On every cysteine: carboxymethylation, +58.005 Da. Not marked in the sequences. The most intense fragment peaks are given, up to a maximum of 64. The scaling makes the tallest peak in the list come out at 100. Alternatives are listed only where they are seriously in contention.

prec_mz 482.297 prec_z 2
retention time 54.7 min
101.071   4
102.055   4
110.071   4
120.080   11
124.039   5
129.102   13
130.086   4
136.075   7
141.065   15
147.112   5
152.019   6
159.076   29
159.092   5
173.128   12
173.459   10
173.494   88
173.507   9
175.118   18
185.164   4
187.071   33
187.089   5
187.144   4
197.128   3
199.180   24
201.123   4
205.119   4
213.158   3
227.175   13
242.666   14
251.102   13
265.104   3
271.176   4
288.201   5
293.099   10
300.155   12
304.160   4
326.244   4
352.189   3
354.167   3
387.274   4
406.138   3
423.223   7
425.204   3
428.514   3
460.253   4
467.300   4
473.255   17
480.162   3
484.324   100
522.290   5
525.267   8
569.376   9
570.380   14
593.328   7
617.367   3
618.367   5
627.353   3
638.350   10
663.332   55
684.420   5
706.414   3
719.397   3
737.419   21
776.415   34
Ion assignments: y1 +K (147.112); y4 +YQS (525.267); y5 +L (638.350); y6 +V (737.419); b2 +LL (227.175); b3 +V (326.244); y1-H2O (129.102); y1-NH3 (130.086); a2 (199.180); imm. Q (101.071); imm. Y (136.075)
Proposed sequence: LLVLYQSK
Chance of being right: 0.90
Formula: C46H78N10O12
Monoisotopic mass: 962.5801 Da
Matched intensity: 15%
Bonds covered: 4 of 7
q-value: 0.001

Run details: The specimen is from Sus scrofa. Conditions of this sample: material: vocal fold; treatment: decellularized. The peptides come from proteins digested with trypsin. Instrument used: Orbitrap Fusion.